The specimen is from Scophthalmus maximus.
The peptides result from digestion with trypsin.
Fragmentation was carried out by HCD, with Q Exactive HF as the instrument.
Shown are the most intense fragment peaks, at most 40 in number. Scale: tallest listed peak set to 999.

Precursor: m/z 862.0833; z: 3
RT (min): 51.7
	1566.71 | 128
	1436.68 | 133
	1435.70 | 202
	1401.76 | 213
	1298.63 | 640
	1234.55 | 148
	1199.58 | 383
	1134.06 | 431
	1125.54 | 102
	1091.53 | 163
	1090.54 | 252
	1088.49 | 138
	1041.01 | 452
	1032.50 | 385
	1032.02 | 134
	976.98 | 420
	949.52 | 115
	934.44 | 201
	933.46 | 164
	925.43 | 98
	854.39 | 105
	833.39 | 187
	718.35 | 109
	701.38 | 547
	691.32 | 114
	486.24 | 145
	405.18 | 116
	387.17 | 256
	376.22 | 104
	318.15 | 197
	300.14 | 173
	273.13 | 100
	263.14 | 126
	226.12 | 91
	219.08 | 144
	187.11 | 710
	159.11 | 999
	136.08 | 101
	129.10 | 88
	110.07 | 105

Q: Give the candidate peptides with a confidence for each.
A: SVMSVQSSLVMHPIYAYGTEEQK 0.99

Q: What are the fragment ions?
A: a_2+ = 159.11, b_2+ = 187.11, y_11+ = 1298.63, y_18++ = 1041.01, y_20++ = 1134.06, y_17++ = 976.98, y_18-NH3++ = 1032.50, y_21++ = 1199.58, b_4-H2O+ = 387.17, y_19++ = 1090.54, y_12+ = 1435.70, b_3+ = 318.15, b_3-H2O+ = 300.14, y_16++ = 933.46, b_5-H2O+ = 486.24, internal-MS = 219.08, y_9+ = 1088.49, y_13+ = 1566.71, b_4+ = 405.18, y_6+ = 691.32, y_12++ = 718.35, Imm-H = 110.07, y_7+ = 854.39, y_20-NH3++ = 1125.54, Imm-Y = 136.08, y_8+ = 925.43, y_1-H2O+ = 129.10

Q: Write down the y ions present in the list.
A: y6, y7, y8, y9, y11, y12, y13, y16, y17, y18, y19, y20 and y21.

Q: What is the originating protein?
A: Glutaryl-CoA dehydrogenase, mitochondrial (gcdhb, A0A8D3BML9), residues 141 to 163 (other genes whose proteins hold it: 1).

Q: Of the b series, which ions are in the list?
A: b2, b3 and b4.

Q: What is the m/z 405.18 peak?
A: Assignment for m/z 405.18: b_4+, i.e. the first 4 residues (SVMS), charge 1+.